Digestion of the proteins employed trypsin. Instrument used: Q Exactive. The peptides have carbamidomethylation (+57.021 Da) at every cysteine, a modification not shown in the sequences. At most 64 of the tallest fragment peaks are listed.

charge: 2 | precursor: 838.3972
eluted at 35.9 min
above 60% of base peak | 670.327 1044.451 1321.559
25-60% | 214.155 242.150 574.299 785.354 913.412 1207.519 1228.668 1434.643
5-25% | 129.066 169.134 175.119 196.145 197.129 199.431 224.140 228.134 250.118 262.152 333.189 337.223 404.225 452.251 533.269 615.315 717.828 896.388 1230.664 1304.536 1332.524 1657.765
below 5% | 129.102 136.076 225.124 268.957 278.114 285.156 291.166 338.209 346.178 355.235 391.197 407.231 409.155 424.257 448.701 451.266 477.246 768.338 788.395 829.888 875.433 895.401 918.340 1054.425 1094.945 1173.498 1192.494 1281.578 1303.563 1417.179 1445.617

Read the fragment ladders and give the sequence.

The neutral mass is 1674.780 Da for the 2+ precursor at m/z 838.3972.

Take water plus a proton (19.018) as the start and read the y series from the C-terminus:
y1 175.119: +156.101 = R
y2 262.152: +87.033 = S
y3 333.189: +71.037 = A
y4 404.225: +71.036 = A
y5 533.269: +129.044 = E
y6 670.327: +137.058 = H
y7 785.354: +115.027 = D
y8 913.412: +128.058 = Q
y9 1044.451: +131.039 = M
y10 1207.519: +163.068 = Y
y11 1321.559: +114.040 = N
y12 1434.643: +113.084 = L/I
Intact peptide (MH+) less the final y ion: 241.14 = tentatively L/I + Q, order unknown

b series, N-terminal end first, starting from the mass of a proton (1.007):
b2 242.150: +241.143 = tentatively L/I + Q, order unknown
b3 355.235: +113.085 = L/I

What the steps support is <241.143>LNYMQDHEAASR; they leave the rest open. Any L could be I.

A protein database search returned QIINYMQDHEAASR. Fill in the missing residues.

QI weighs 241.143, for the gap of 241.143.
The peptide's calculated mass is 1674.778 Da.

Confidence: almost certain
Marked peaks:
ion	m/z
imm(Y)	136.08
y1+	175.12
a2+	214.16
b2-H2O+	224.14
b2-NH3+	225.12
int IN	228.13
b2+	242.15
int NY-CO	250.12
y2+	262.15
int NY	278.11
y3+	333.19
b3-H2O+	337.22
b3-NH3+	338.21
b3+	355.24
int INY	391.20
y4+	404.23
int NYM	409.16
y8-NH3++	448.70
b4-H2O+	451.27
b4-NH3+	452.25
y5+	533.27
b5-NH3+	615.32
y6+	670.33
y12++	717.83
y7+	785.35
p-NH3++	829.89
y8-H2O+	895.40
y8-NH3+	896.39
y8+	913.41
y9+	1044.45
y10+	1207.52
y11-NH3+	1304.54
y11+	1321.56
y12+	1434.64